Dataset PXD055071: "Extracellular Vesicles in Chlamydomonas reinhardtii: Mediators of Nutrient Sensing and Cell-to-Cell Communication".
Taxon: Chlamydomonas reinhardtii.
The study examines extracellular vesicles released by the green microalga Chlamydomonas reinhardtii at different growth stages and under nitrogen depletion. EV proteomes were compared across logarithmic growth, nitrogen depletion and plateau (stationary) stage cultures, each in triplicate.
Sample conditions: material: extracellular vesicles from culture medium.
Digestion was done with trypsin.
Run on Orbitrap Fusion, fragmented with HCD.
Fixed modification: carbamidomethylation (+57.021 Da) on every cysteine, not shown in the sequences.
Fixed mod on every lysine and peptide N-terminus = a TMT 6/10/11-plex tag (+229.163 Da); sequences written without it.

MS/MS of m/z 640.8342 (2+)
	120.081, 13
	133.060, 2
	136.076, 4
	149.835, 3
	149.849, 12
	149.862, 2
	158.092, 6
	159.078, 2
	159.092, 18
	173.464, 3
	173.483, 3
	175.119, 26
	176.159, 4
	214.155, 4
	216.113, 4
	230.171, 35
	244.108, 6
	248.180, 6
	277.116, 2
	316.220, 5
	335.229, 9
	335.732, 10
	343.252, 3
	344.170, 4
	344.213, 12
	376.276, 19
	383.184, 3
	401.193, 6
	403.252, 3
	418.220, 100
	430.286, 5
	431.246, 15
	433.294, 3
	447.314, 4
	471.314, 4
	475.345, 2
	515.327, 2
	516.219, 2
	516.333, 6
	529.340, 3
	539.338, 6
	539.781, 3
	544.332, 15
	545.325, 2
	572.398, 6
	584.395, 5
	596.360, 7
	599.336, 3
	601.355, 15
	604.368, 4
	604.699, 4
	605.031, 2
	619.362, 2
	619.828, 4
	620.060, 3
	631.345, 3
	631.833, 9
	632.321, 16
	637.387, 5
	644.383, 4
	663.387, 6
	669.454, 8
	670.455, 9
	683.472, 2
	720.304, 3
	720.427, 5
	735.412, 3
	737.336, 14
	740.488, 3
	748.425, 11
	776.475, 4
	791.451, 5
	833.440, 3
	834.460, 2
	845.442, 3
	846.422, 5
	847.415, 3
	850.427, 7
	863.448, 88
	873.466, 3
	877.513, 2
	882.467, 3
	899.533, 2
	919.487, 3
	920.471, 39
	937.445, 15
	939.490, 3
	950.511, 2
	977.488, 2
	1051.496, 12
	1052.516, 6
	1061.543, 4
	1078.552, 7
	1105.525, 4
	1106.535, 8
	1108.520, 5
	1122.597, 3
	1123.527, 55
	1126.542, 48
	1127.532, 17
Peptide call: NSIGFDGWR - 99%
Chemical formula: C55[13C]4H86N15[15N]O16
Theoretical neutral mass: 1279.6512 Da
Precursor error: +2.0 ppm
Explained intensity: 56%
Bond coverage: 8 of 8
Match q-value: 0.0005
From protein: Alpha-amylase (CHLRE_08g362450v5, A0A2K3DGK5)
Residues: 466-474
Taxon: Chlamydomonas reinhardtii
Measured neutral mass: 1279.654 Da
Stretches of unproven order: none
Fragment ions: 120.081 [Imm-F], 158.092 [y1-NH3+], 159.092 [Imm-W], 175.119 [y1+], 216.113 [internal-GW-CO], 230.171 [cleaved tag], 244.108 [internal-GW], 316.220 [a1+], 344.170 [y2-NH3+], 344.213 [b1+], 401.193 [y3-NH3+], 403.252 [a2+], 418.220 [y3+], 431.246 [b2+], 516.219 [y4-NH3+], 516.333 [a3+], 544.332 [b3+], 601.355 [b4+], 631.833 [parent-H2O++], 632.321 [parent-NH3++], 720.304 [y6-NH3+], 720.427 [a5+], 737.336 [y6+], 748.425 [b5+], 845.442 [b6-H2O+], 846.422 [b6-NH3+], 850.427 [y7+], 863.448 [b6+], 920.471 [b7+], 937.445 [y8+], 1078.552 [a8+], 1106.535 [b8+]